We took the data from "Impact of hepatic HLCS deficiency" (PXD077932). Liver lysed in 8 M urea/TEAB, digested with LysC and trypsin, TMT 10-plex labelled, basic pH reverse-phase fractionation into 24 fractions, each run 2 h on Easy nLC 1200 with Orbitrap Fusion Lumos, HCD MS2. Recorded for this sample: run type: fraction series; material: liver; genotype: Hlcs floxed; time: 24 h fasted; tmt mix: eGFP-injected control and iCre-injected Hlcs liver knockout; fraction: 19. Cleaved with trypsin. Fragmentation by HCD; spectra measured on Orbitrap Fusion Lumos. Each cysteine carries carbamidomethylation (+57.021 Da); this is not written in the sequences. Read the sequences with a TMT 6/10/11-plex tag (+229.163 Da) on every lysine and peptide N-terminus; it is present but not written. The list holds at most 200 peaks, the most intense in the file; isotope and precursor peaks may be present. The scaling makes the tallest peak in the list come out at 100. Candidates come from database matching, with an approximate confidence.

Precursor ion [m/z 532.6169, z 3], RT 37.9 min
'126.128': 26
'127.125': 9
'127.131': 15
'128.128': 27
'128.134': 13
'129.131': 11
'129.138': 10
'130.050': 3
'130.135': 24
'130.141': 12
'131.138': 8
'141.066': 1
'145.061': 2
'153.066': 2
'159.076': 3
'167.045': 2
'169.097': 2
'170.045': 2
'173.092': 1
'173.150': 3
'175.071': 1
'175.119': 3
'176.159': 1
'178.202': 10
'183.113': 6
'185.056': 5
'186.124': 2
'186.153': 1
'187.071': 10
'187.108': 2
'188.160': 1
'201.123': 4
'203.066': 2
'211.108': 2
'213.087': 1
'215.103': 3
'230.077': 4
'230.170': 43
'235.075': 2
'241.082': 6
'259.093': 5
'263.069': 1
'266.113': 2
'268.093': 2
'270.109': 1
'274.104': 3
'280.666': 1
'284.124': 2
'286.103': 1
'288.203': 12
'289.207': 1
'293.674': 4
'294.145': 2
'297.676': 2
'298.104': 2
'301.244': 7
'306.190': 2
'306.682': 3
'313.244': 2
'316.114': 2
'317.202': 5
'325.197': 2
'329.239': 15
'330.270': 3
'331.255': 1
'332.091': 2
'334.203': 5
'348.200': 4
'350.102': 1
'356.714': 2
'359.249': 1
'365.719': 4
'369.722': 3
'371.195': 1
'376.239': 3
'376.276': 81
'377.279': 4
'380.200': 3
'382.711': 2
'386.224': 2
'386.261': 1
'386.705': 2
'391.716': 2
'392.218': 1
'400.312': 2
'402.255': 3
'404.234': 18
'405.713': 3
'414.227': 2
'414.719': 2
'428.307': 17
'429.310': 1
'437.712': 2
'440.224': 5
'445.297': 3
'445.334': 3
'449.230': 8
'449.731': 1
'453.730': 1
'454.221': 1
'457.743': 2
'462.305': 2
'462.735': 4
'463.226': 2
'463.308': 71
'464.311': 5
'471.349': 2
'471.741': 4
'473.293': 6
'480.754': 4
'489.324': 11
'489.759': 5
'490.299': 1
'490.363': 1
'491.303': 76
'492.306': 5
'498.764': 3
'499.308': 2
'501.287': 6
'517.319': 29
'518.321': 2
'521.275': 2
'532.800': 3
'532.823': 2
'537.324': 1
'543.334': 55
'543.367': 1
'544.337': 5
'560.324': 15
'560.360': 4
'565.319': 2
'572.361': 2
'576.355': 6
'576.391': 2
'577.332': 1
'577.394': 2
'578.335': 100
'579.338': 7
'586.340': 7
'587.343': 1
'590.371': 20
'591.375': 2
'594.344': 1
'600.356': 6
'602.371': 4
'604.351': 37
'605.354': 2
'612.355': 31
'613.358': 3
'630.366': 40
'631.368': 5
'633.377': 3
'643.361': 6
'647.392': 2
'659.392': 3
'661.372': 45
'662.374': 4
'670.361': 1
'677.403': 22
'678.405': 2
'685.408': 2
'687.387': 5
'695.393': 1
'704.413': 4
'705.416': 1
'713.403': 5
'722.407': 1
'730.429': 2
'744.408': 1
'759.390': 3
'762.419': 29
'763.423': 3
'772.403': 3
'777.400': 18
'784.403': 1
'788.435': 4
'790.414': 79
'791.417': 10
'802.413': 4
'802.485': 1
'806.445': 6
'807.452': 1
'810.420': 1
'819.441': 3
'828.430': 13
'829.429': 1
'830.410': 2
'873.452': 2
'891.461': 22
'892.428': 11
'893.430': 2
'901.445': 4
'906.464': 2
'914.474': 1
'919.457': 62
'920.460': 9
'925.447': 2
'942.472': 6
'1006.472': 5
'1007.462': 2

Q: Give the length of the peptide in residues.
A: 10 residues.

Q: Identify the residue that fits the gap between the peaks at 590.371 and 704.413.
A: The spacing comes out at 114.042. That corresponds to asparagine (N), residue mass 114.043.

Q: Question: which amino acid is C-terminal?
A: Lysine (K).

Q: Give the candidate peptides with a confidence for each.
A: VVDSM[Oxidation]DNVDK (secure, 99%)

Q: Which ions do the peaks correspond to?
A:
  126.128 reporter
  127.125 reporter
  127.131 reporter
  128.128 reporter
  128.134 reporter
  129.131 reporter
  129.138 reporter
  130.135 reporter
  130.141 reporter
  131.138 reporter
  230.170 tag ion
  301.244 a1
  329.239 b1
  332.091 int. DSM[Oxidation]-H2O
  350.102 int. DSM[Oxidation]
  359.249 y1-NH3
  376.276 y1
  377.279 y1 13C
  400.312 a2
  428.307 b2
  429.310 b2 13C
  473.293 y2-H2O
  491.303 y2
  492.306 y2 13C
  543.334 b3
  544.337 b3 13C
  572.361 y3-H2O
  590.371 y3
  591.375 y3 13C
  602.371 a4
  612.355 b4-H2O
  613.358 b4-H2O 13C
  630.366 b4
  631.368 b4 13C
  687.387 y4-NH3
  704.413 y4
  705.416 y4 13C
  713.403 b5-CH4SO
  759.390 b5-H2O
  777.400 b5
  802.413 y5-NH3
  819.441 y5
  828.430 b6-CH4SO
  829.429 b6-CH4SO 13C
  892.428 b6
  893.430 b6 13C
  942.472 b7-CH4SO
  1006.472 b7

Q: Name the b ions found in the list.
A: b1, b2, b3, b4, b5, b6 and b7.

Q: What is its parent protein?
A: Large ribosomal subunit protein uL29m (Mrpl47, Q8K2Y7), residues 137 to 146.

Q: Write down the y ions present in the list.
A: y1, y2, y3, y4 and y5.